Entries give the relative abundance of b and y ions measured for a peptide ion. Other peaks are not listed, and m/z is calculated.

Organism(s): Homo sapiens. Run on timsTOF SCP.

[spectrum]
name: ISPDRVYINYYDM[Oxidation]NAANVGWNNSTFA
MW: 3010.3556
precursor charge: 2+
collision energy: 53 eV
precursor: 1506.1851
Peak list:
425.203; 100% "y4"
539.246; 45% "y5"
668.373; 43% "b6"
831.436; 26% "b7"
839.368; 34% "y7"
896.390; 47% "y8"
995.458; 58% "y9"
1180.538; 57% "y11"
1221.626; 59% "b10"
1365.618; 50% "y13"
1384.690; 40% "b11"
1499.717; 26% "b12"

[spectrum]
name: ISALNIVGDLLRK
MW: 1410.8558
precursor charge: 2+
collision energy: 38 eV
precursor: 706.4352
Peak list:
499.287; 65% "b5"
612.372; 60% "b6"
644.409; 63% "y5"
701.430; 100% "y6"
711.440; 95% "b7"
800.499; 79% "y7"
913.583; 74% "y8"
1027.626; 75% "y9"

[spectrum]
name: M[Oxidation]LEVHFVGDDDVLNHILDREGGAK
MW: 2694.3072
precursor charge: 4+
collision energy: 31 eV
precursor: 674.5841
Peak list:
390.169; 14% "b3"
436.720; 97% "b7(2+)"
489.238; 47% "b4"
605.320; 39% "y11(2+)"
617.337; 50% "y6"
626.297; 71% "b5"
661.862; 22% "y12(2+)"
687.306; 63% "b12(2+)"
711.397; 54% "y13(2+)"
732.363; 27% "y7"
773.365; 71% "b6"
826.424; 65% "y15(2+)"
845.448; 30% "y8"
912.448; 100% "y17(2+)"
958.532; 31% "y9"
1182.568; 50% "b20(2+)"

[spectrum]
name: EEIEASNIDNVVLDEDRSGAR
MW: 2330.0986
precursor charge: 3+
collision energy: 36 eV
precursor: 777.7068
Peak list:
259.092; 100% "b2"
372.177; 62% "b3"
509.749; 43% "y9(2+)"
572.256; 46% "b5"
659.288; 37% "b6"
723.353; 69% "y13(2+)"
779.895; 47% "y14(2+)"
880.432; 14% "y16(2+)"
915.951; 66% "y17(2+)"
971.455; 43% "b17(2+)"
980.472; 78% "y18(2+)"
1014.971; 50% "b18(2+)"
1037.014; 62% "y19(2+)"

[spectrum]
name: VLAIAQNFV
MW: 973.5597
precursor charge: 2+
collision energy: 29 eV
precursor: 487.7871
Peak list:
265.155; 78% "y2"
284.197; 31% "b3"
397.281; 28% "b4"
468.318; 45% "b5"
596.377; 100% "b6"
710.420; 44% "b7"
762.414; 63% "y7"

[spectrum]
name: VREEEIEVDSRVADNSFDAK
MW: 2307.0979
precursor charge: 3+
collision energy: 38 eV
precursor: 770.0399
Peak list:
218.150; 23% "y2"
256.177; 17% "b2"
333.177; 19% "y3"
385.219; 15% "b3"
443.219; 2% "b7(2+)"
480.245; 8% "y4"
492.753; 25% "b8(2+)"
514.262; 14% "b4"
561.781; 24% "y10(2+)"
567.277; 11% "y5"
593.783; 17% "b10(2+)"
605.297; 100% "y11(2+)"
643.305; 24% "b5"
662.810; 5% "y12(2+)"
671.833; 30% "b11(2+)"
681.320; 45% "y6"
712.344; 20% "y13(2+)"
721.368; 17% "b12(2+)"
756.389; 19% "b6"
756.886; 18% "b13(2+)"
776.866; 19% "y14(2+)"
796.347; 12% "y7"
814.400; 26% "b14(2+)"
833.408; 15% "y15(2+)"
867.384; 13% "y8"
871.421; 14% "b15(2+)"
885.431; 14% "b7"
914.937; 27% "b16(2+)"
962.450; 2% "y17(2+)"
966.453; 8% "y9"
988.471; 26% "b17(2+)"
1026.971; 10% "y18(2+)"
1045.985; 54% "b18(2+)"
1081.503; 18% "b19(2+)"
1099.527; 13% "b9"
1186.559; 14% "b10"
1209.586; 9% "y11"
1423.681; 8% "y13"

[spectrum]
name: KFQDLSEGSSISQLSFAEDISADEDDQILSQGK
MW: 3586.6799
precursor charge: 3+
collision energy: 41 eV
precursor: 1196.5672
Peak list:
332.193; 52% "y3"
419.225; 56% "y4"
519.256; 72% "b4"
532.309; 45% "y5"
645.393; 46% "y6"
719.372; 30% "b6"
760.883; 47% "b14(2+)"
804.399; 72% "b15(2+)"
888.479; 31% "y8"
913.452; 39% "b17(2+)"
917.421; 42% "y17(2+)"
977.973; 43% "b18(2+)"
1003.505; 31% "y9"
1034.471; 51% "y19(2+)"
1035.487; 27% "b19(2+)"
1092.029; 16% "b20(2+)"
1132.548; 58% "y10"
1135.545; 100% "b21(2+)"
1198.559; 13% "y22(2+)"
1255.101; 33% "y23(2+)"
1318.612; 39% "y12"
1350.612; 65% "b25(2+)"
1405.644; 30% "y13"
1408.125; 24% "b26(2+)"

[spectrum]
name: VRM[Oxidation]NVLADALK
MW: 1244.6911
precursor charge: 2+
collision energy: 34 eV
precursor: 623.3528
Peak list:
256.177; 51% "b2"
260.197; 46% "y2"
331.234; 78% "y3"
446.261; 71% "y4"
517.255; 85% "b4"
517.298; 55% "y5"
616.324; 100% "b5"
630.382; 32% "y6"
729.408; 58% "b6"
729.451; 41% "y7"
800.445; 36% "b7"
915.472; 67% "b8"
986.509; 88% "b9"
990.529; 28% "y9"
1099.593; 50% "b10"

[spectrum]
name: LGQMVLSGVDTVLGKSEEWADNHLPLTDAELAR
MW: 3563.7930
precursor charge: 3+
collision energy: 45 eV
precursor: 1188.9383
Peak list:
299.171; 96% "b3"
359.240; 56% "y3"
529.280; 77% "b5"
559.320; 50% "y5"
642.364; 72% "b6"
675.362; 100% "y12(2+)"
729.396; 44% "b7"
985.531; 100% "y9"

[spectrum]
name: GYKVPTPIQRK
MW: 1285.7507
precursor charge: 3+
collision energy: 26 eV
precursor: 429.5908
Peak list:
273.158; 13% "b5(2+)"
321.208; 53% "y5(2+)"
323.682; 16% "b6(2+)"
349.187; 27% "b3"
371.732; 26% "y6(2+)"
420.259; 38% "y7(2+)"
431.272; 100% "y3"
448.255; 57% "b4"
544.357; 34% "y4"
545.308; 26% "b5"
641.409; 45% "y5"
646.356; 14% "b6"
742.457; 25% "y6"
839.510; 36% "y7"

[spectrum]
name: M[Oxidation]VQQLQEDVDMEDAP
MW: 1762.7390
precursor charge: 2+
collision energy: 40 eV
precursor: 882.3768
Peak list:
302.135; 39% "y3"
375.170; 33% "b3"
431.177; 61% "y4"
503.228; 100% "b4"
562.218; 39% "y5"
616.312; 47% "b5"
677.245; 86% "y6"
744.371; 62% "b6"
873.413; 46% "b7"
891.340; 45% "y8"
988.440; 49% "b8"
1087.509; 12% "b9"
1148.441; 23% "y10"
1333.576; 23% "b11"

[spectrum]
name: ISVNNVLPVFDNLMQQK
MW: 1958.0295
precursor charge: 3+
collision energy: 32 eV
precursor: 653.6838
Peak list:
512.250; 44% "y8(2+)"
528.278; 28% "b5"
534.270; 52% "y4"
610.311; 100% "y10(2+)"
627.346; 50% "b6"
716.387; 62% "y12(2+)"
740.430; 50% "b7"
761.397; 53% "y6"
830.430; 66% "y14(2+)"
876.424; 46% "y7"
1023.493; 33% "y8"
1219.614; 31% "y10"

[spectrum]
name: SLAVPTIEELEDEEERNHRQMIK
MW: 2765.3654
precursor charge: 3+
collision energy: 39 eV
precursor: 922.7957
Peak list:
201.123; 44% "b2"
272.160; 31% "b3"
371.229; 69% "b4"
519.296; 46% "y4"
670.846; 75% "y10(2+)"
682.413; 60% "b7"
811.456; 15% "b8"
913.944; 84% "y14(2+)"
1150.053; 40% "y18(2+)"
1198.579; 100% "y19(2+)"
1283.632; 28% "y21(2+)"